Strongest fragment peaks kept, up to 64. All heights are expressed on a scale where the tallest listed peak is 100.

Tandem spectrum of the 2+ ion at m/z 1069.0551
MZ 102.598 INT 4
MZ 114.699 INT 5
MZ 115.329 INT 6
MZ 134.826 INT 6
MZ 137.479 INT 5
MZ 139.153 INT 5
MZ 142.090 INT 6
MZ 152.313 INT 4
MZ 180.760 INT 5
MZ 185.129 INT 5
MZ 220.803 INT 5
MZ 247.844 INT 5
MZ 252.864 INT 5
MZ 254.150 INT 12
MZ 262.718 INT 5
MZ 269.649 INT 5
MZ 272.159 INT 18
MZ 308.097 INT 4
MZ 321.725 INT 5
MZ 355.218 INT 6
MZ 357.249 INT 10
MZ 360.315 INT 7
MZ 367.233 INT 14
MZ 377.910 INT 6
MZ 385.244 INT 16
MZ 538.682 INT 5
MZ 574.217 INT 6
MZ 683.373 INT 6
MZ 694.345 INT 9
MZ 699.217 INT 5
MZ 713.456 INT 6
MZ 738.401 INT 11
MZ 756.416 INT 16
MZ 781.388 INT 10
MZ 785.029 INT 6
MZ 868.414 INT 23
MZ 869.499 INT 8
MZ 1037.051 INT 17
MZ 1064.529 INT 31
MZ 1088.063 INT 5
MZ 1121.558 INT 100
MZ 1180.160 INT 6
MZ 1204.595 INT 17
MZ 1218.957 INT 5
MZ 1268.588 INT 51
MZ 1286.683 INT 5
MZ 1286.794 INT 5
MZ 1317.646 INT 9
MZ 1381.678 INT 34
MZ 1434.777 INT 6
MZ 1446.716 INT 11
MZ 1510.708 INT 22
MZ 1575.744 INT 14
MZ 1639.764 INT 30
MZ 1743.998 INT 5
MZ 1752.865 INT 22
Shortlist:
1. LASILEELM[Oxidation]GPVSSGFSEVR (prob. 0.90)
Chemical formula: C93H153N23O32S
Intensity explained: 72%
Cleavages seen: 12 of 19
Protein: Protein Niban 1 (NIBAN1, Q9BZQ8)
Protein positions: 347-366
Matched peaks: 185.13 = b2; 254.15 = b3-H2O; 272.16 = b3; 357.25 = a4; 367.23 = b4-H2O; 385.24 = b4; 694.35 = y6; 738.40 = b7-H2O; 756.42 = b7; 781.39 = y7; 868.41 = y8; 869.50 = b8; 1037.05 = precursor-CH4SO^2; 1064.53 = y10; 1121.56 = y11; 1204.60 = y12-CH4SO; 1268.59 = y12; 1381.68 = y13; 1446.72 = y14-CH4SO; 1510.71 = y14; 1639.76 = y15; 1752.87 = y16

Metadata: Biological source: Homo sapiens. The spectra were recorded with HCD fragmentation.